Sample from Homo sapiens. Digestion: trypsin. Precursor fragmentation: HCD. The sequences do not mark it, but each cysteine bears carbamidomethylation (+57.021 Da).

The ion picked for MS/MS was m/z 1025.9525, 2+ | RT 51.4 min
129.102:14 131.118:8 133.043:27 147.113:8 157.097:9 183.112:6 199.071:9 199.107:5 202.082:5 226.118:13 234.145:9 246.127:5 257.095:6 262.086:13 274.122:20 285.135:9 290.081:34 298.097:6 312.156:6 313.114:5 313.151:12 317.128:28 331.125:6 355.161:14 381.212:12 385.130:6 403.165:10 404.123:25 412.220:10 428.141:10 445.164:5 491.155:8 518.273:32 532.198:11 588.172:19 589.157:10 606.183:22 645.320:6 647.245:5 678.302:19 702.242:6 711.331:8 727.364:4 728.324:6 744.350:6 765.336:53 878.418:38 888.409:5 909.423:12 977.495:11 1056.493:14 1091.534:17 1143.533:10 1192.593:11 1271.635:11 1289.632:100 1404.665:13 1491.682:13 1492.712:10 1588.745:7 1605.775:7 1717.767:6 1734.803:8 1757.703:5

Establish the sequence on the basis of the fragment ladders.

The precursor, m/z 1025.9525 with charge state 2+, has neutral mass 2049.890 Da.

The y-ion series, read from the C-terminus, with a start of 19.018 (water plus a proton):
y1 147.113: +128.095 = K
y2 234.145: +87.032 = S
y3 381.212: +147.067 = F
y4 518.273: +137.061 = H
y5 678.302: +160.029 = C(+57.02)
y6 765.336: +87.034 = S
y7 878.418: +113.082 = L/I
y8 977.495: +99.077 = V
y9 1091.534: +114.039 = N
y11 1289.632: +198.098 = a gap that fits P + T (order open)
y12 1404.665: +115.033 = D
y13 1491.682: +87.017 = S
Beyond the last y ion, up to the whole peptide (MH+): 559.22 = an open gap

b series, N-terminal residue first, counted from a proton (1.007):
b ion 157.097: +156.090 = a gap that fits R, or G + V (order open)
b ion 317.128: +160.031 = C(+57.02)
b ion 647.245: +330.117 = an open gap

Given the precursor mass, the b ion at 317.128 and the y ion at 1491.682 break bonds that are 243.10 apart: a gap that fits D + Q, or E + N, or G + W (order open)

These singly charged ions give only part of the sequence: (156.090 Da)C(243.10 Da)SD(198.098 Da)NVLSCHFSK. Each L may be isoleucine.

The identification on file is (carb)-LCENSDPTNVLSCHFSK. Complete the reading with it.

156.090 Da is (carb)-L, whose residues add up to 156.090.
243.10 Da is EN, whose residues add up to 243.086.
198.098 Da is PT, whose residues add up to 198.100.
Peptide mass: 2049.888 Da (calculated).

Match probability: 0.99
Assigned peaks:
y1	147.113
y2	234.145
y3	381.212
y4	518.273
y5	678.302
y6	765.336
y7	878.418
y8	977.495
y9	1091.534
y11	1289.632
y11++	645.320
y12	1404.665
y13	1491.682
b1	157.097
b2	317.128
b5	647.245
y15-NH3	1717.767
a1	129.102
int PT	199.107
int NS	202.082
int CE-CO	262.086
int HF	285.135
int CE	290.081
int CH	298.097
int ENS-H2O	313.114
int PTN	313.151
int ENS	331.125
int SCH	385.130
int CEN	404.123
int PTNV	412.220
int CHF	445.164
int CENS	491.155
int SCHF	532.198
immonium C(cam)	133.043